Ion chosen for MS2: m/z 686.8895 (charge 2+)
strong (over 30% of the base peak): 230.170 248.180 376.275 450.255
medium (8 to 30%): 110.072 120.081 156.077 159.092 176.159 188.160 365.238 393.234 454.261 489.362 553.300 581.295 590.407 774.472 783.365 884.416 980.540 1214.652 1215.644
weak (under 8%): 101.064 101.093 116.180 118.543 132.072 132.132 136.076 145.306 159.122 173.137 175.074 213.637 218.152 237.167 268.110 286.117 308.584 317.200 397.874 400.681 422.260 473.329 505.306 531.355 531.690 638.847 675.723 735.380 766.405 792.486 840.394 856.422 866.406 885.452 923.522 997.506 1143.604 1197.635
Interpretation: [+229.1629]-YGMW[+15.9949]TIK[+229.1629]
P(correct): 85%
Runners-up: [+229.1629]-YGM[+15.9949]WTIK[+229.1629] (prob. 10%)
Same sequence; the site is what is uncertain.
Theoretical neutral mass: 1371.7626 Da; Protein's organism: Homo sapiens; Neutral mass: 1371.764 Da
What each peak is under the best match: 376.275 y1 | 489.362 y2 | 590.407 y3 | 792.486 y4 | 923.522 y5 | 980.540 y6 | 393.234 b1 | 450.255 b2 | 581.295 b3 | 783.365 b4 | 884.416 b5 | 997.506 b6 | 774.472 y4-H2O | 866.406 b5-H2O | 365.238 a1 | 422.260 a2 | 553.300 a3 | 856.422 a5 | 136.076 Imm-Y | 159.092 Imm-W | 230.170 tag ion

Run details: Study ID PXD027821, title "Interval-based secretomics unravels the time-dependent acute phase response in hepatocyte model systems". In terms of species, the sample is from Homo sapiens. Protease for the digest: trypsin. What were the spectra measured on? Q Exactive.